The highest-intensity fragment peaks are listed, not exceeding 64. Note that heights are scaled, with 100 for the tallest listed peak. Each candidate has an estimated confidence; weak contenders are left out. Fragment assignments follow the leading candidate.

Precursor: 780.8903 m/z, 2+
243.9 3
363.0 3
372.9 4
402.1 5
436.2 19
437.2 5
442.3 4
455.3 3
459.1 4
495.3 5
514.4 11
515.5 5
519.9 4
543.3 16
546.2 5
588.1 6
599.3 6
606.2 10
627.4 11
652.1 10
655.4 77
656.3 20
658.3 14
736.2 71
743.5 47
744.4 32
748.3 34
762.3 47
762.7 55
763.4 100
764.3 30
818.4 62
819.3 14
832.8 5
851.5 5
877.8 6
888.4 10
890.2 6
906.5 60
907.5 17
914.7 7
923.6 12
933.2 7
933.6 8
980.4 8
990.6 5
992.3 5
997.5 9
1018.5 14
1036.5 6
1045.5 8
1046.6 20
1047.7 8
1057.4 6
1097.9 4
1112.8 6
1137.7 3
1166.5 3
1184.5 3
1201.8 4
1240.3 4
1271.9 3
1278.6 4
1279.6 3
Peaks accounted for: 655.4 [y5] | 818.4 [y6] | 1018.5 [y8] | 543.3 [b5] | 743.5 [b7] | 906.5 [b8] | 1278.6 [b11] | 888.4 [b8-18] | 656.3 [y5 M+1] | 819.3 [y6 M+1] | 907.5 [b8 M+1]
Candidates, best first:
#1 LAPNFSLYPQFTY, 70%
Precursor neutral mass: 1559.766 Da

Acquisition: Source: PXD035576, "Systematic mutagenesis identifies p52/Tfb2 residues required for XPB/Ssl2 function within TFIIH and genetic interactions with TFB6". The biological source of the sample is Saccharomyces cerevisiae. Experimental condition: material: Rad3-protein A immunoprecipitate (TFIIH) from whole-cell extract; medium: CSM minus leucine; extract: IgG pull-down, TEV elution, trypsin digest. enzyme=trypsin. Spectra were acquired on Orbitrap Eclipse. Fragment masses are of low resolution, good to about 0.5 m/z.